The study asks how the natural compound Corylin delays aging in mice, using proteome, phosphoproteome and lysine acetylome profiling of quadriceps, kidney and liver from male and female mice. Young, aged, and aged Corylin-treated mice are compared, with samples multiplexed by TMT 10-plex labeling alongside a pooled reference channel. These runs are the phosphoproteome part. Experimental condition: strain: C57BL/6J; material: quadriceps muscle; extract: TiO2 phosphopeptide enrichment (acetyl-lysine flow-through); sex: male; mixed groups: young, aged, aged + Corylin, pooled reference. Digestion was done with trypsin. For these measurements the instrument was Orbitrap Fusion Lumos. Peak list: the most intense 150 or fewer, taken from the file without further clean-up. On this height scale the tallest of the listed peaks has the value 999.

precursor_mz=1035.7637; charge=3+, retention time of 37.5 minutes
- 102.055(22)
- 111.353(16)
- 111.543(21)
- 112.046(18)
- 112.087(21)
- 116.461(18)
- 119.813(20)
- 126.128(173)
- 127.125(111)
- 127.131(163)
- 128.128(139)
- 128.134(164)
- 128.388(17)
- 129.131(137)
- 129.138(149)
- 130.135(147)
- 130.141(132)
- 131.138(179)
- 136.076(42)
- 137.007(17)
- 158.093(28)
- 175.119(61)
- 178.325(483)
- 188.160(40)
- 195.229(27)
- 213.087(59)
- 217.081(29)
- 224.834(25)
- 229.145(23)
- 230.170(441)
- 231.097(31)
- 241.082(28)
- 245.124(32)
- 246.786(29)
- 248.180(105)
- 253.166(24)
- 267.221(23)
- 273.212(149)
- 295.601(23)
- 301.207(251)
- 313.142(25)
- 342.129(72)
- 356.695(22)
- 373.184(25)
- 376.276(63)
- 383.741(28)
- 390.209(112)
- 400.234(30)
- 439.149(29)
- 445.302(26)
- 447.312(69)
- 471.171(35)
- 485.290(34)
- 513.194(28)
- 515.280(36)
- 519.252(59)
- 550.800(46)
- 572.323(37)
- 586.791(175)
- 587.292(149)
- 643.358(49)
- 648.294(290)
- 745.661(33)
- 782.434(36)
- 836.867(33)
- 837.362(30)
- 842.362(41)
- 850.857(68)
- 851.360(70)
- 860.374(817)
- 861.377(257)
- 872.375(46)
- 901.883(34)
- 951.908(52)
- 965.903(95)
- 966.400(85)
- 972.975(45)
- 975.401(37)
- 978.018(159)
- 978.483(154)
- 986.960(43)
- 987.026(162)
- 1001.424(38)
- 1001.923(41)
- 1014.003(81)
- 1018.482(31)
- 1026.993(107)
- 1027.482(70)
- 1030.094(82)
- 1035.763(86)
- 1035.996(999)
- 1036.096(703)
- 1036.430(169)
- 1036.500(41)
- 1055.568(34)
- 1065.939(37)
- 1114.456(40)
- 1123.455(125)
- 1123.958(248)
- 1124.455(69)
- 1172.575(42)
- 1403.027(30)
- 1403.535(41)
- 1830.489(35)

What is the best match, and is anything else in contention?
(+229.16)-APSSAREEDC(+45.99)YSETEAEDPDEEAGSR
Reliability: 0.99

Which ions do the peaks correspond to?
imm(E): 102.055
imm(R-NH3): 112.087
tag reporter: 126.128
tag reporter: 127.125
tag reporter: 127.131
tag reporter: 128.128
tag reporter: 128.134
tag reporter: 129.131
tag reporter: 129.138
tag reporter: 130.135
tag reporter: 130.141
tag reporter: 131.138
imm(Y): 136.076
y1-NH3+: 158.093
y1+: 175.119
DP internal: 213.087
SE internal: 217.081
tag ion: 230.170
ET internal: 231.097
y2-NH3+: 245.124
a1+: 273.212
b1+: 301.207
EDP internal: 342.129
y4-NH3+: 373.184
y4+: 390.209
b6++: 400.234
PDEE internal: 471.171
b3+: 485.290
y5+: 519.252
b4+: 572.323
b9++: 586.791
b9++ isotope: 587.292
b5+: 643.358
y6+: 648.294
b6-NH3+: 782.434
y8-H2O+: 842.362
b13++: 850.857
b13++ isotope: 851.360
y8+: 860.374
y8+ isotope: 861.377
b15++: 965.903
b15++ isotope: 966.400
y9+: 975.401
b16++: 1001.424
b16++ isotope: 1001.923
precursor-NH3+++: 1030.094
precursor+++: 1035.763
b17++: 1065.939
b18-H2O++: 1114.456
b18++: 1123.455
b18++ isotope: 1123.958
b18++ 2nd isotope: 1124.455
b9+: 1172.575
y25++: 1403.027
y25++ isotope: 1403.535